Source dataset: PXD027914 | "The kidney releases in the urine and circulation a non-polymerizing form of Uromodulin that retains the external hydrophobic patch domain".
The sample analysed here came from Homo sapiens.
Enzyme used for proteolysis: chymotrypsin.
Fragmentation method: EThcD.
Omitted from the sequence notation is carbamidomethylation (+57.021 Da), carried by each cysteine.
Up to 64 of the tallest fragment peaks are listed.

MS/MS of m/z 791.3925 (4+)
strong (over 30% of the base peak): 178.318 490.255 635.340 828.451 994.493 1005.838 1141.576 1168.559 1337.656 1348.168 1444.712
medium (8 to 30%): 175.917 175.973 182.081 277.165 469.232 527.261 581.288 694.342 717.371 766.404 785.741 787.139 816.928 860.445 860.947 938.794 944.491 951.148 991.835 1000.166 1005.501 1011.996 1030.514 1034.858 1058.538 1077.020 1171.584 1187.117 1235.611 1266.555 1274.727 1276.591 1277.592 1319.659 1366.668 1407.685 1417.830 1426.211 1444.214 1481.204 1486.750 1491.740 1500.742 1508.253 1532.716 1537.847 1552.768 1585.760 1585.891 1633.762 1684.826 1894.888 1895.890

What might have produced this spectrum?
#1 MQRGQPLSPEKYVTSAPMPEPQAPGRYF (99%)

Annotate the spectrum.
490.26	c4
1337.66	z24²⁺
828.45	c7
1005.84	z27³⁺
635.34	c11²⁺
1444.71	z26²⁺ iso1
1168.56	z21²⁺
1348.17	c25²⁺
1141.58	c10
860.95	c15²⁺ iso1
1508.25	z27²⁺
1012.00	z18²⁺
1058.54	c19²⁺
1895.89	z17+H
766.40	c13²⁺
860.45	c15²⁺
694.34	z6
1235.61	c22²⁺
1005.50	c27³⁺
944.49	c17²⁺
816.93	c14²⁺
1444.21	z26²⁺
1319.66	c24²⁺
1426.21	c26²⁺
787.14	precursor-NH3⁴⁺
951.15	c26³⁺
1894.89	z17
581.29	y10²⁺
527.26	z4+H
1171.58	c21²⁺
1277.59	z11+H
1633.76	z15+H
469.23	z3
1276.59	z11
1532.72	z14+H

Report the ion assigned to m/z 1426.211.
m/z 1426.211 is c26²⁺: the first 26 residues (MQRGQPLSPEKYVTSAPMPEPQAPGR), charge 2+.

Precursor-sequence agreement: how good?
Referenced to the computed m/z of 791.3929, the error is -0.6 ppm.

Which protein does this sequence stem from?
Immunoglobulin heavy constant mu (IGHM, P01871), residues 366 to 393.

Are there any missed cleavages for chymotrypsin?
The number of missed sites is 3: after L7, Y12 and Y27.